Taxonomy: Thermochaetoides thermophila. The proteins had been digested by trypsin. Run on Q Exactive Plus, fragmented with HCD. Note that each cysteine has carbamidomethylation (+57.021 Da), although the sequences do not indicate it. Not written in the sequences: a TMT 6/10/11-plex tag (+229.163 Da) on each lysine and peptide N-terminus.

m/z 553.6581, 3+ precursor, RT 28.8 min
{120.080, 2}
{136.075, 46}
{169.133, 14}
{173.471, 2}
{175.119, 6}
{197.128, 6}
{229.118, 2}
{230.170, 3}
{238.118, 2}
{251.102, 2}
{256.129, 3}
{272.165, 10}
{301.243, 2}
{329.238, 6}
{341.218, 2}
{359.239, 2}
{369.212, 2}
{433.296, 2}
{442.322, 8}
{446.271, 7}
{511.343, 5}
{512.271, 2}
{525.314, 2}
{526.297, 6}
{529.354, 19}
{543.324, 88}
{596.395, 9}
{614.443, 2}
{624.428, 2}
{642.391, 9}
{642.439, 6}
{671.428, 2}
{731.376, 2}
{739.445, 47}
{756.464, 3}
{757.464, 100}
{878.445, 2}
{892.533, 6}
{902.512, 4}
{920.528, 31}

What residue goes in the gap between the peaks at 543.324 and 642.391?
Peak-to-peak difference 99.067; matches valine (V), residue mass 99.068.

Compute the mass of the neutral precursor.
Applying (m/z − 1.00728) × 3 yields 1657.952 Da.

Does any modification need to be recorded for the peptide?
Negative.

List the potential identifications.
VLSIDYPVPSAIR 99%

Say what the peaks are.
immonium Y 136.08, internal PV-CO 169.13, y1 175.12, internal PV 197.13, internal ID 229.12, intact tag 230.17, internal PSA-H2O 238.12, internal PSA 256.13, y5^2 272.17, a1 301.24, b1 329.24, y3 359.24, internal PSAI 369.21, b2 442.32, y4 446.27, b3-H2O 511.34, y5-H2O 525.31, y5-NH3 526.30, b3 529.35, y5 543.32, a4 614.44, b4-H2O 624.43, y6 642.39, b4 642.44, y7 739.45, b5 757.46, a6 892.53, y8 902.51, b6 920.53

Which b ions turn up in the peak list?
b1, b2, b3, b4, b5 and b6.

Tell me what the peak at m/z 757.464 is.
It is b5 at m/z 757.464: the first 5 residues (VLSID), charge 1+.

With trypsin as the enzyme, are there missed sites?
No, none.